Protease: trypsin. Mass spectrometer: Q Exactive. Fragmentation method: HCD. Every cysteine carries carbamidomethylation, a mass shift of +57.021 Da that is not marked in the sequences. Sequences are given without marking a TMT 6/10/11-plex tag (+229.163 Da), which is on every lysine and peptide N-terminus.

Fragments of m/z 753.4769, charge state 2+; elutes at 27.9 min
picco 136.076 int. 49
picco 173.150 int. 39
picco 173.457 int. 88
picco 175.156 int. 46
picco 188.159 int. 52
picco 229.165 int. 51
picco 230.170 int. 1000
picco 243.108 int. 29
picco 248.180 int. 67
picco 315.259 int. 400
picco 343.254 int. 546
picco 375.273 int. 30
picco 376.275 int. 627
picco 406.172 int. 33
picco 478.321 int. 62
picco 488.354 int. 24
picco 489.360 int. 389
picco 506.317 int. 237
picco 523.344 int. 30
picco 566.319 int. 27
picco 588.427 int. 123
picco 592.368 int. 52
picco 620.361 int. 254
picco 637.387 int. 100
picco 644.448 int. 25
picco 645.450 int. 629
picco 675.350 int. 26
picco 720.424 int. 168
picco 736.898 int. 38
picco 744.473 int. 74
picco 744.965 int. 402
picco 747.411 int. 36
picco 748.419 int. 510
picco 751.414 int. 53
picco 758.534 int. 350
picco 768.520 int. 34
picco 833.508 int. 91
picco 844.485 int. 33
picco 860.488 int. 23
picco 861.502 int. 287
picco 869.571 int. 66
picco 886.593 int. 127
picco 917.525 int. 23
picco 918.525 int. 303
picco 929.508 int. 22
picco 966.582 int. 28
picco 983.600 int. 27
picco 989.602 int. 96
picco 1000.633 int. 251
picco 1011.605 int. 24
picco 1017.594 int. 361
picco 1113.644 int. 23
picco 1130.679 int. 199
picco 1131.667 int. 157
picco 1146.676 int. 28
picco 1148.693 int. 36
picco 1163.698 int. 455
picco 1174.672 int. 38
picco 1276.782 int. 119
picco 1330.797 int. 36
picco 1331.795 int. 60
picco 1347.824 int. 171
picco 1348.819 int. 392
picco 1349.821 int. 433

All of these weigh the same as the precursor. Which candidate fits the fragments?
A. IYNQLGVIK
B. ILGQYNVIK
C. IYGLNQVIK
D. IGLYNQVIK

Option: A; peptide: IYNQLGVIK. b and y ions that find a matching peak: 16 for A, 8 for B, 10 for C and 8 for D.

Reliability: almost certain
Peak assignments:
- y1, 376.275
- y2, 489.360
- y3, 588.427
- y4, 645.450
- y5, 758.534
- y6, 886.593
- y7, 1000.633
- y8, 1163.698
- b1, 343.254
- b2, 506.317
- b3, 620.361
- b4, 748.419
- b5, 861.502
- b6, 918.525
- b7, 1017.594
- b8, 1130.679
- y6-NH3, 869.571
- y7-NH3, 983.600
- y8-NH3, 1146.676
- b8-NH3, 1113.644
- a1, 315.259
- a2, 478.321
- a3, 592.368
- a4, 720.424
- a5, 833.508
- a7, 989.602
- parent-H2O^2, 744.473
- parent-NH3^2, 744.965
- internal-NQ, 243.108
- internal-YNQ, 406.172
- Y immonium, 136.076
- intact tag, 230.170